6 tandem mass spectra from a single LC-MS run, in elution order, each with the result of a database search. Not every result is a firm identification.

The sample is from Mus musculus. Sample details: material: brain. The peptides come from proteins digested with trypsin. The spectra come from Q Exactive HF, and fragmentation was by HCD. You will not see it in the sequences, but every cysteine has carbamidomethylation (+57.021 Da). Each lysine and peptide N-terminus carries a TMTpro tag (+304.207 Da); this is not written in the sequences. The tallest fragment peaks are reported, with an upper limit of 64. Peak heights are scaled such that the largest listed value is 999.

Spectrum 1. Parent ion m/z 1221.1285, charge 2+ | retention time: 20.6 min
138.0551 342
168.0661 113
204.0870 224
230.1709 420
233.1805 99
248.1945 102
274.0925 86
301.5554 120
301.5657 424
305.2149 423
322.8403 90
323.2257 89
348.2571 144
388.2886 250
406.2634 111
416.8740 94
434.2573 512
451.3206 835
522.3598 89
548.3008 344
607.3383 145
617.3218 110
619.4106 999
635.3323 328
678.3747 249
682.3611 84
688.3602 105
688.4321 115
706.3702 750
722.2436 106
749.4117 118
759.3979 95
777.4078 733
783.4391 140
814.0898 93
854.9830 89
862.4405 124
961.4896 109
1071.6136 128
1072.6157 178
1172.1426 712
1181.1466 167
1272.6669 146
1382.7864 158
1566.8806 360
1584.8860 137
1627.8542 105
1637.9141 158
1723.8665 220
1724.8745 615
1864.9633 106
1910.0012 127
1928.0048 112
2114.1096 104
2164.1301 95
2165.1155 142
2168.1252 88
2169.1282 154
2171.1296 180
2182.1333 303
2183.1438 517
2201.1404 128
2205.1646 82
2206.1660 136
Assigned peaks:
y1: 451.3206
y2: 522.3598
y3: 619.4106
b1: 434.2573
b2: 548.3008
b3: 635.3323
b4: 706.3702
b5: 777.4078
b7: 961.4896
y4-H3PO4: 688.4321
y8-H3PO4: 1071.6136
y13-H3PO4++: 783.4391
b3-H2O: 617.3218
b4-H2O: 688.3602
b5-H2O: 759.3979
b15-H3PO4: 1723.8665
b15-H3PO4++: 862.4405
a1: 406.2634
a3: 607.3383
a4: 678.3747
a5: 749.4117
intact tag: 305.2149
y8-H3PO4 M+1: 1072.6157
b15-H3PO4 M+1: 1724.8745
Interpretation: ENSAAPSPGRPQSAS[Phospho]PAK at M+1 (prob. 0.95)

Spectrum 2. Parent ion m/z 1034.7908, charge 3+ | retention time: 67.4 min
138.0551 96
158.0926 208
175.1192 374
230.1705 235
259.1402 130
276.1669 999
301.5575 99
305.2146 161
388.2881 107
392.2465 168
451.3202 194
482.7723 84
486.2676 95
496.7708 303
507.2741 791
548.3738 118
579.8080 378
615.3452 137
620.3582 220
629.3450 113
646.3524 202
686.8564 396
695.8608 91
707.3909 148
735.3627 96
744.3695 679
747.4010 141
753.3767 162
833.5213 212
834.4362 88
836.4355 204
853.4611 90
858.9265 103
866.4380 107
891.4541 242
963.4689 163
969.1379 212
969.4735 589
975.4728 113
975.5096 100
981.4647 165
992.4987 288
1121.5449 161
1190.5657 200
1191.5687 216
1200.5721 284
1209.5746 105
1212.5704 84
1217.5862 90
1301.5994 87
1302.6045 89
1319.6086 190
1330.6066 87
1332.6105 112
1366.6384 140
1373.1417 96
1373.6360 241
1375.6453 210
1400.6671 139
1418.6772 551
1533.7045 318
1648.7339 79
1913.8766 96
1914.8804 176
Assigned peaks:
y1: 175.1192
y2: 276.1669
y6: 646.3524
y7: 747.4010
y8: 834.4362
y9: 891.4541
y10: 992.4987
y11: 1121.5449
b1: 392.2465
b2: 507.2741
b3: 620.3582
b4: 707.3909
b5: 836.4355
b6++: 496.7708
y1-NH3: 158.0926
y2-NH3: 259.1402
y10-NH3: 975.4728
y12-H3PO4: 1190.5657
y13-H3PO4: 1319.6086
y14-H3PO4: 1418.6772
y15-H3PO4: 1533.7045
y16-H3PO4: 1648.7339
b6-NH3: 975.5096
b8-H3PO4++: 579.8080
b9-H3PO4++: 629.3450
b10-H3PO4++: 686.8564
b11-H3PO4++: 744.3695
int ISER: 486.2676
intact tag: 305.2146
y12-H3PO4 M+1: 1191.5687
Interpretation: SDISERPS[Phospho]VDDVES[Phospho]ETGSTGALETR at M+1 (prob. 0.99)

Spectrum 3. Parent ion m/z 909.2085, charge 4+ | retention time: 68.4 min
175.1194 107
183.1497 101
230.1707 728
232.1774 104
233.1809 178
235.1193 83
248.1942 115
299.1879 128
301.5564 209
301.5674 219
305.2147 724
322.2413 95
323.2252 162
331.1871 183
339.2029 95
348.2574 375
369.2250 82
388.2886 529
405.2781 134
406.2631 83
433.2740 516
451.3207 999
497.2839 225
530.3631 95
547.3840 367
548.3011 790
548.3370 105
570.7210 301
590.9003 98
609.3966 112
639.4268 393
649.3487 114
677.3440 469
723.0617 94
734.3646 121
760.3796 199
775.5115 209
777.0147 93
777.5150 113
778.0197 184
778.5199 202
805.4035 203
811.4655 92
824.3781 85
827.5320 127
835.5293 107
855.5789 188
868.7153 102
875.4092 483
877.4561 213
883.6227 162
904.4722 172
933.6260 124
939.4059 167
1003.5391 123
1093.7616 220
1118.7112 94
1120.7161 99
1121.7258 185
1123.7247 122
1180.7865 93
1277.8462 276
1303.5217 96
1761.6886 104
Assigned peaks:
y1: 451.3207
y2: 883.6227
y4: 1093.7616
y4++: 547.3840
y5: 1180.7865
y5++: 590.9003
y6: 1277.8462
y6++: 639.4268
y7++: 855.5789
y7+++: 570.7210
b1: 433.2740
b2: 548.3011
b3: 677.3440
b4: 824.3781
b5: 939.4059
b4-CH4SO: 760.3796
b5-CH4SO: 875.4092
a1: 405.2781
a3: 649.3487
int PSPIK: 827.5320
intact tag: 305.2147
Interpretation: QDEM[Oxidation]DES[Phospho]DDDLDDKPSPIKK at M+1 (prob. 0.99)

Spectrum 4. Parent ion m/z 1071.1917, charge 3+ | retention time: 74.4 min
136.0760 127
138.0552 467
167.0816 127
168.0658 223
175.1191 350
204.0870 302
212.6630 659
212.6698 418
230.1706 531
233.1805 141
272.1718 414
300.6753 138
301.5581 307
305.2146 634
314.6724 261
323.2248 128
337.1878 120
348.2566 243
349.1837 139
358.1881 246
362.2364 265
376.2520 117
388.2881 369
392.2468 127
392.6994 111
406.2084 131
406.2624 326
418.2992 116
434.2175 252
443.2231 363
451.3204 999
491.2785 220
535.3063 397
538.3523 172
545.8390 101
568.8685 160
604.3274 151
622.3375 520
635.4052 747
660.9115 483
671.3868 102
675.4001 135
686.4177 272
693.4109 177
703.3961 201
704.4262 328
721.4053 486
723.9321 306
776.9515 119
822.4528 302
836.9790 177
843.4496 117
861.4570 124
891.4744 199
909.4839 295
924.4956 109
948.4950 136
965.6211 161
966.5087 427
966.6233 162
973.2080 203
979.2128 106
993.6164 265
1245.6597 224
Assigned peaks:
y1: 451.3204
y2: 538.3523
y3: 635.4052
b1: 406.2624
b2: 535.3063
b3: 622.3375
b4: 721.4053
b5: 822.4528
b6: 909.4839
b7: 966.5087
y4-H3PO4: 704.4262
y4-H2O++: 392.6994
y5-H3PO4++: 568.8685
y7-H3PO4++: 660.9115
b3-H2O: 604.3274
b4-H2O: 703.3961
b6-H2O: 891.4744
b7-H2O: 948.4950
b10-H3PO4: 1245.6597
a4: 693.4109
intact tag: 305.2146
Interpretation: TESVTSGPLS[Phospho]PEGS[Phospho]PSKS[Phospho]PSK (prob. 0.95)

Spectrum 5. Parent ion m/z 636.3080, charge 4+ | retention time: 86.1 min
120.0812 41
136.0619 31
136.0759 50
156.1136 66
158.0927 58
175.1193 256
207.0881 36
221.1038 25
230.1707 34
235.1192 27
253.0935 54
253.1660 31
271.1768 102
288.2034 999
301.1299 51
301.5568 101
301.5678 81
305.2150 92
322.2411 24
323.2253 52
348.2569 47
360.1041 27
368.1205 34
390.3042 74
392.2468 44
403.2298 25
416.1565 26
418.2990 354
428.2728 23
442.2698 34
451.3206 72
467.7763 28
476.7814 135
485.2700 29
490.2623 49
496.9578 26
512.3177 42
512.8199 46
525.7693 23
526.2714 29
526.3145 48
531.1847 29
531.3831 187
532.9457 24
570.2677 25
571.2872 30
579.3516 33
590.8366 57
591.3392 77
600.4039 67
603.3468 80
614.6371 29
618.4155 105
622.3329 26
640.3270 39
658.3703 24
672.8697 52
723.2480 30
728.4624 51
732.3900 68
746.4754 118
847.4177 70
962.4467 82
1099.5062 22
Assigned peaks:
y1: 175.1193
y2: 288.2034
y3: 403.2298
y4: 490.2623
y5: 603.3468
y6: 732.3900
y7: 847.4177
y8: 962.4467
y9: 1099.5062
b1: 418.2990
b2: 531.3831
b3: 618.4155
b4: 746.4754
b5++: 442.2698
b6++: 525.7693
y1-NH3: 158.0927
y2-NH3: 271.1768
b3-H2O: 600.4039
b4-H2O: 728.4624
b6-H3PO4++: 476.7814
b7-H3PO4++: 526.3145
b8-H3PO4++: 590.8366
a1: 390.3042
int HD: 253.0935
int YH: 301.1299
int DDE: 360.1041
int HDD: 368.1205
int YHD: 416.1565
int YHDD: 531.1847
Y immonium: 136.0759
intact tag: 305.2150
b6++ M+1: 526.2714
b8-H3PO4++ M+1: 591.3392
Interpretation: LLSQHS[Phospho]VEYHDDELSDLR at M+2 (prob. 0.99)

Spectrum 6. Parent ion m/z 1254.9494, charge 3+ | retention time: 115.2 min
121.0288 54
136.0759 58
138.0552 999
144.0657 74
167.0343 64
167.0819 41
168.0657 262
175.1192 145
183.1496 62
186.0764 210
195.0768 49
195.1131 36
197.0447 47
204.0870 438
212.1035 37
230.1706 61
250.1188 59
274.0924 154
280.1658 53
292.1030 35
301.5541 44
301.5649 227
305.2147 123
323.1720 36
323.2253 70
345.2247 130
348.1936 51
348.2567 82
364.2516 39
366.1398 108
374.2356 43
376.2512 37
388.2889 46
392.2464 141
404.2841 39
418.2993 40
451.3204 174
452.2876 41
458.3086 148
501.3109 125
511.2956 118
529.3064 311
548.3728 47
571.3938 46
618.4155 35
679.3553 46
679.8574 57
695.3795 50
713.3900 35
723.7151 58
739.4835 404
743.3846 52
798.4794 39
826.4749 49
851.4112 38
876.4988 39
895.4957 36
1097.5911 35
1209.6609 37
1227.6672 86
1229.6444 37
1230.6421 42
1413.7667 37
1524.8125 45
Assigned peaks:
y1: 175.1192
y3: 345.2247
y4: 458.3086
y5: 571.3938
y7: 739.4835
b1: 392.2464
b2: 529.3064
b4: 713.3900
b5: 826.4749
b9: 1229.6444
b10++: 679.3553
b11++: 743.3846
y13-H3PO4: 1227.6672
y15-H3PO4: 1413.7667
b2-H2O: 511.2956
b4-H2O: 695.3795
b4-H2O++: 348.1936
b6-H2O: 895.4957
b8-H2O: 1097.5911
b13-H3PO4++: 851.4112
a1: 364.2516
a2: 501.3109
a5: 798.4794
int PIIQ: 452.2876
intact tag: 305.2147
b10++ M+1: 679.8574
b9 M+1: 1230.6421
Interpretation: SHPSLSTTNQQM[Oxidation]S[Phospho]PIIQSVGSTSSS[Phospho]PALLGIR at M+1 (prob. 0.55); SHPSLSTTNQQM[Oxidation]S[Phospho]PIIQSVGSTS[Phospho]SSPALLGIR at M+1 (prob. 0.10); SHPSLSTTNQQM[Oxidation]S[Phospho]PIIQSVGS[Phospho]TSSSPALLGIR at M+1 (prob. 0.10); SHPSLSTTNQQM[Oxidation]S[Phospho]PIIQSVGSTSS[Phospho]SPALLGIR at M+1 (prob. 0.05)